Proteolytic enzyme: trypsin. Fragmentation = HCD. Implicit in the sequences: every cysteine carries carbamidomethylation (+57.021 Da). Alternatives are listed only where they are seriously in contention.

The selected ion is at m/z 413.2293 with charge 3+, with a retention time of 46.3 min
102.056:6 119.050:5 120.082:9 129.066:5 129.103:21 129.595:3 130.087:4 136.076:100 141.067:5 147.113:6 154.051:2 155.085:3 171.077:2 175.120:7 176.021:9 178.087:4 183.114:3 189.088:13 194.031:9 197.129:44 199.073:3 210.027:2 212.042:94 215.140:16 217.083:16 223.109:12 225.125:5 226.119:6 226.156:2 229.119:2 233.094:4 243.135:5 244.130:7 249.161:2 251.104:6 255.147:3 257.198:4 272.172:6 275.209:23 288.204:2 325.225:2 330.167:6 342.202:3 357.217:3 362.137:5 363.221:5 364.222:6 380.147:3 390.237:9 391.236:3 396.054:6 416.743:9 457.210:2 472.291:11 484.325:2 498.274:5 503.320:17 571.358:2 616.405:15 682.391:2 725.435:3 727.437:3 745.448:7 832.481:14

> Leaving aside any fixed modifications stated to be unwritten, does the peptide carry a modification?
Modifications to report: none.

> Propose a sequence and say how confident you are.
ELYSEILDKK
Estimated probability: 99%

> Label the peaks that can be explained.
102.056 = a1 | 129.103 = y1-H2O | 129.595 = y2-NH3^2 | 130.087 = y1-NH3 | 136.076 = immonium Y | 147.113 = y1 | 189.088 = int. SE-CO | 199.073 = int. SE-H2O | 215.140 = a2 | 217.083 = int. SE | 223.109 = int. YS-CO | 225.125 = b2-H2O | 229.119 = int. LD | 233.094 = int. YS-H2O | 243.135 = b2 | 244.130 = int. DK | 251.104 = int. YS | 257.198 = y2-H2O | 275.209 = y2 | 330.167 = int. SEI | 342.202 = int. ILD | 357.217 = int. LDK | 362.137 = int. YSE-H2O | 364.222 = y6-H2O^2 | 380.147 = int. YSE | 390.237 = y3 | 416.743 = y7^2 | 498.274 = y8^2 | 503.320 = y4 | 616.405 = y5 | 727.437 = y6-H2O | 745.448 = y6 | 832.481 = y7

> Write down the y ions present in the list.
y1, y2, y3, y4, y5, y6, y7 and y8.